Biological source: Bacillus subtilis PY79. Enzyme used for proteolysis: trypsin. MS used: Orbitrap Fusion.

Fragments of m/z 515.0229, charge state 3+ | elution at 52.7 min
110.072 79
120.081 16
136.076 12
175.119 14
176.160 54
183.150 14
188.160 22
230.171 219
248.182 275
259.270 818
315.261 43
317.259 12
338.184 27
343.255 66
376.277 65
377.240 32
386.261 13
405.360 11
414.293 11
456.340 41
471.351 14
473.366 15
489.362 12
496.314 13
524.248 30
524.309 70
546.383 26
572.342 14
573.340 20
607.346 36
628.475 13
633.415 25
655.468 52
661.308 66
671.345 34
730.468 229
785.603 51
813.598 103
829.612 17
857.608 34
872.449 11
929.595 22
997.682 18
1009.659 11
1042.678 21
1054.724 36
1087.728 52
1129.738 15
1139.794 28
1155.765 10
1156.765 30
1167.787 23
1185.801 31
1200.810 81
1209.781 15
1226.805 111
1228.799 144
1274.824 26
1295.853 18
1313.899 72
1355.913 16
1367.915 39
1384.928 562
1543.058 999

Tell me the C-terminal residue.
Lysine, symbol K.

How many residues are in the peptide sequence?
The peptide is 8 residues long.

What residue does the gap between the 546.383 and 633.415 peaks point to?
The step is 87.032; serine (S) has residue mass 87.032 and matches it.

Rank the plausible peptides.
[TMT6plex]-LLK[TMT6plex]PSGIK[TMT6plex] (0.99)

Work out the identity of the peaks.
  1543.06 precursor
  730.47 y5
  230.17 whole tag
  813.60 b3
  1200.81 y7
  343.26 b1
  376.28 y1
  1087.73 y6
  785.60 a3
  315.26 a1
  456.34 b2
  1139.79 a7
  546.38 y3
  633.42 y4
  1167.79 b7
  997.68 b5
  471.35 y2-18
  489.36 y2

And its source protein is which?
Recombination protein RecR (recR, P24277), residues 159 to 166.